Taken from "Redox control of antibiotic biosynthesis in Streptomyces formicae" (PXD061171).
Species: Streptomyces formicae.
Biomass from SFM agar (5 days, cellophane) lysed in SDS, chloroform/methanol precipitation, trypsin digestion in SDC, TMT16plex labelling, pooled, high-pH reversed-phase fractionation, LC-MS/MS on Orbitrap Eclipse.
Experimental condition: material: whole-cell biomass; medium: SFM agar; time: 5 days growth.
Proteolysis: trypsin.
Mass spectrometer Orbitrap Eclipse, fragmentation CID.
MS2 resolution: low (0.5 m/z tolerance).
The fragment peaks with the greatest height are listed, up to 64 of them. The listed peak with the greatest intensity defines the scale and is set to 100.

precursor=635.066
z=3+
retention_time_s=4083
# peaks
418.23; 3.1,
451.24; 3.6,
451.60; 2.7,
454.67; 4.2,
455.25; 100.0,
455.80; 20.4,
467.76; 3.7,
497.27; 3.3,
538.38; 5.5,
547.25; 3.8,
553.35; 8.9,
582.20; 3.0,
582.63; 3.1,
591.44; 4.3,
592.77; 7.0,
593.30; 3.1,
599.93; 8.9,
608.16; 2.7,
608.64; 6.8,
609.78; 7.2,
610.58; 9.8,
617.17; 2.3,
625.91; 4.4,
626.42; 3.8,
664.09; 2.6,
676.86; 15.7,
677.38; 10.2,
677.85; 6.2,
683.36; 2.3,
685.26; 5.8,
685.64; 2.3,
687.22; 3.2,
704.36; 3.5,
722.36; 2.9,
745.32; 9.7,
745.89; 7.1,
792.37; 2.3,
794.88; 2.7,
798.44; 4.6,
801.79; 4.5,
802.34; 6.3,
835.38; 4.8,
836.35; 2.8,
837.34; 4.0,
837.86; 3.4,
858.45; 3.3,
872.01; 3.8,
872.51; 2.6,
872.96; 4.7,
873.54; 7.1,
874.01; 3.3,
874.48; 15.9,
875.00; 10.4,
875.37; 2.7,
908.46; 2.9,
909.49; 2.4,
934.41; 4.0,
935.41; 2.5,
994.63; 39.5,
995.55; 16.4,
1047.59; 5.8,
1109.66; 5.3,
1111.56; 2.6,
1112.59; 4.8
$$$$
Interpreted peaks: y1 +K(tmtpro) = 451.24, y2 +S = 538.38, y4 +LF = 798.44, y6 +PV = 994.63, y7 +D = 1109.66, b3^2 +(tmtpro)-K(tmtpro)GD = 455.25, b5^2 +PV = 553.35, y6+i = 995.55
Top candidate: (tmtpro)-K(tmtpro)GDPVLFSK(tmtpro) (prob. 0.99)
Chemical formula: C70[13C]21H150N14[15N]6O22; Monoisotopic mass: 1902.1760 Da; Share of listed intensity explained: 39%; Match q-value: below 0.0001; Measured neutral mass: 1902.176 Da; Residues the ladder does not order: K1-G2, P4-V5, L6-F7